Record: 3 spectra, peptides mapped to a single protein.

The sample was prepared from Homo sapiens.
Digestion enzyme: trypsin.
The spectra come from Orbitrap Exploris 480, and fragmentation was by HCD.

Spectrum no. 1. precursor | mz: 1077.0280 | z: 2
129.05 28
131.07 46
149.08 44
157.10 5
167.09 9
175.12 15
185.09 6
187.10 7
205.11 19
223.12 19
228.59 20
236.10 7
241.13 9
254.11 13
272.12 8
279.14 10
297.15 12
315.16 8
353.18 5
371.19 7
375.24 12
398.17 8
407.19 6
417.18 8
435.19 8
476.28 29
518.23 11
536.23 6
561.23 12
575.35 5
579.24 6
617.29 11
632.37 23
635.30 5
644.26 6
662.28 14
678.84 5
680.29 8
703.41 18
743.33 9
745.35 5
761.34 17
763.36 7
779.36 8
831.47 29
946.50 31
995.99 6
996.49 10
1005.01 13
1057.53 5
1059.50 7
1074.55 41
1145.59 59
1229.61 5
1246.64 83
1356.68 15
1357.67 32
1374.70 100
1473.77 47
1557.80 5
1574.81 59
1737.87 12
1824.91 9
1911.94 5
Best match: GSPSSYTVQTAQDQAGVTSIR
Probability: 99%
Runners-up: none close
Peaks accounted for: 175.12 = y1, 375.24 = y3, 476.28 = y4, 575.35 = y5, 632.37 = y6, 703.41 = y7, 831.47 = y8, 946.50 = y9, 1074.55 = y10, 1145.59 = y11, 1246.64 = y12, 1374.70 = y13, 1473.77 = y14, 1574.81 = y15, 1737.87 = y16, 1824.91 = y17, 1911.94 = y18, 1005.01 = y19++, 579.24 = b6, 680.29 = b7, 779.36 = b8, 1057.53 = y10-NH3, 1229.61 = y12-NH3, 1356.68 = y13-H2O, 1357.67 = y13-NH3, 678.84 = y13-H2O++, 995.99 = y19-H2O++, 996.49 = y19-NH3++, 398.17 = b5-H2O, 561.23 = b6-H2O, 662.28 = b7-H2O, 761.34 = b8-H2O, 157.10 = int GV, 185.09 = int SP, 254.11 = int SPS-H2O, 272.12 = int SPS, 435.19 = int PSSY, 536.23 = int PSSYT, 635.30 = int PSSYTV

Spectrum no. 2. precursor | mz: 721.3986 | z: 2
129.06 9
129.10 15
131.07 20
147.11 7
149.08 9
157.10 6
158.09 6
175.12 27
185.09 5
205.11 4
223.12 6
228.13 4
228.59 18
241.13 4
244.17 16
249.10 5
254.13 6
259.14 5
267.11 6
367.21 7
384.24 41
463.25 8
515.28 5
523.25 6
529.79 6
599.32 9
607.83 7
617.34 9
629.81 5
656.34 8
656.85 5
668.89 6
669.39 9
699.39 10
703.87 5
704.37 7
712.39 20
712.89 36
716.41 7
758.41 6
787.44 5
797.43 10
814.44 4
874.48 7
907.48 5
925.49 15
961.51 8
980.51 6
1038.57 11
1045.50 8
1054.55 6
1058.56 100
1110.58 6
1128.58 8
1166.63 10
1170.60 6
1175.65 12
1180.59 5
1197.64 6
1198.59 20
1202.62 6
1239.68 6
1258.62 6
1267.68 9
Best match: LNRPSSAAQLQTR
Probability: 99%
Runners-up: none close
Peaks accounted for: 175.12 = y1, 716.41 = y6, 787.44 = y7, 874.48 = y8, 961.51 = y9, 1058.56 = y10, 529.79 = y10++, 607.83 = y11++, 228.13 = b2, 384.24 = b3, 797.43 = b8, 925.49 = b9, 463.25 = b9++, 1038.57 = b10, 1166.63 = b11, 1267.68 = b12, 158.09 = y1-NH3, 259.14 = y2-NH3, 1197.64 = y11-NH3, 599.32 = y11-NH3++, 656.34 = y12-NH3++, 367.21 = b3-NH3, 907.48 = b9-H2O, 1239.68 = a12, 712.39 = parent-H2O++, 712.89 = parent-NH3++, 157.10 = int PS-CO, 185.09 = int PS

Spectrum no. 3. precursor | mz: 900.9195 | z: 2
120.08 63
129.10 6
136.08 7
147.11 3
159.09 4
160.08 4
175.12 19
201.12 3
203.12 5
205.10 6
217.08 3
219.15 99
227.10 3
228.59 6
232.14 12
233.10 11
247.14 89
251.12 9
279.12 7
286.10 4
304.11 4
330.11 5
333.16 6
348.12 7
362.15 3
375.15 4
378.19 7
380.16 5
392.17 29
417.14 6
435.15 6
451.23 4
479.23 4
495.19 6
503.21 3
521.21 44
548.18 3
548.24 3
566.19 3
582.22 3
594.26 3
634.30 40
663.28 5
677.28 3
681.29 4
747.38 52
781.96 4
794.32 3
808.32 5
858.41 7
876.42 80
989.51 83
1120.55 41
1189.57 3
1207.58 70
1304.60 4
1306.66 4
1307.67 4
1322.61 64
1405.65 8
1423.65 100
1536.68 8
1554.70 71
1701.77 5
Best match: VFMTDSMLELLEC(cam)GR
Probability: 99%
Runners-up: none close
Peaks accounted for: 175.12 = y1, 232.14 = y2, 392.17 = y3, 521.21 = y4, 634.30 = y5, 747.38 = y6, 876.42 = y7, 989.51 = y8, 1120.55 = y9, 1207.58 = y10, 1322.61 = y11, 1423.65 = y12, 1554.70 = y13, 1701.77 = y14, 247.14 = b2, 378.19 = b3, 479.23 = b4, 594.26 = b5, 681.29 = b6, 375.15 = y3-NH3, 503.21 = y4-H2O, 858.41 = y7-H2O, 1189.57 = y10-H2O, 1304.60 = y11-H2O, 1405.65 = y12-H2O, 1536.68 = y13-H2O, 663.28 = b6-H2O, 794.32 = b7-H2O, 219.15 = a2, 205.10 = int MT-CO, 217.08 = int TD, 233.10 = int MT, 251.12 = int FM-CO, 279.12 = int FM, 286.10 = int TDS-H2O, 304.11 = int TDS, 330.11 = int MTD-H2O, 348.12 = int MTD, 362.15 = int FMT-H2O, 380.16 = int FMT, 435.15 = int MTDS, 495.19 = int FMTD, 120.08 = Imm-F

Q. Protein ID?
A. Unconventional myosin-XIX (MYO19, Q96H55).

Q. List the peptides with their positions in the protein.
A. LNRPSSAAQLQTR (493-505), VFMTDSMLELLECGR (743-757), GSPSSYTVQTAQDQAGVTSIR (895-915).

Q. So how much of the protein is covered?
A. Of 970 residues, they cover 49 (5%).